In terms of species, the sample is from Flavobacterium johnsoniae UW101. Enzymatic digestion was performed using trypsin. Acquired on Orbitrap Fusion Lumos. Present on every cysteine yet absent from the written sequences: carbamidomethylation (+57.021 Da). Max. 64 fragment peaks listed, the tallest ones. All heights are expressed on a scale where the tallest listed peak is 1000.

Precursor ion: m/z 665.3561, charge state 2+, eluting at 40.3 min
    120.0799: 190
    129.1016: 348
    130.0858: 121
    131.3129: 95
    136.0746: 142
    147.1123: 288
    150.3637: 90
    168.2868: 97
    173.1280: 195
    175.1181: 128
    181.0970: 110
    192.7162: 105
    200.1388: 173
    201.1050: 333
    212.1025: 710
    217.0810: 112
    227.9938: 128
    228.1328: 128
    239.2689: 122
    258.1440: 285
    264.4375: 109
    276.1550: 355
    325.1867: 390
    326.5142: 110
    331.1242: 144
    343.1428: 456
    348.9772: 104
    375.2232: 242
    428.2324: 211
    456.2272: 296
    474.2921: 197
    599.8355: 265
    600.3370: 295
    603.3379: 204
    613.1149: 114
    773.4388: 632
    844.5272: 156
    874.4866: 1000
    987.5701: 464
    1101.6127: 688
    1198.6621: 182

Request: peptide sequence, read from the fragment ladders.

The 2+ precursor ion, m/z 665.3561, has neutral mass 1328.698 Da.

y series, read from the C-terminus, starting from water plus a proton (19.018):
y1 147.1123: +128.0945 = K
y2 276.1550: +129.0427 = E
y3 375.2232: +99.0682 = V
y4 474.2921: +99.0689 = V
y5 603.3379: +129.0458 = E
y7 773.4388: +170.1009 = a gap consistent with A + V, or G + L/I
y8 874.4866: +101.0478 = T
y9 987.5701: +113.0835 = L/I
y10 1101.6127: +114.0426 = N
y11 1198.6621: +97.0494 = P
From the last y ion to the whole peptide (MH+): 131.04 = M

b ions, from the N-terminus, starting at a proton (1.007):
b? 343.1428: +342.1355 = a gap of unknown composition
b? 456.2272: +113.0844 = L/I

Sequence with mass gaps: MPNLT(170.1009 Da)EVVEK. Read L as L or I.

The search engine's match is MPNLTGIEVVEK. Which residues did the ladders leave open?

The gap of 170.1009 is GI, calculated 170.106.
Peptide mass: 1328.701 Da (calculated).

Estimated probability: 0.99
Peaks accounted for: y1-H2O = 129.1016 | y1-NH3 = 130.0858 | y1 = 147.1123 | int. NL-CO = 200.1388 | a2 = 201.1050 | int. PN = 212.1025 | int. NL = 228.1328 | y2-H2O = 258.1440 | y2 = 276.1550 | int. PNL = 325.1867 | b3 = 343.1428 | y3 = 375.2232 | a4 = 428.2324 | b4 = 456.2272 | y4 = 474.2921 | y11^2 = 599.8355 | y11^2+i = 600.3370 | y5 = 603.3379 | y7 = 773.4388 | y8 = 874.4866 | y9 = 987.5701 | y10 = 1101.6127 | y11 = 1198.6621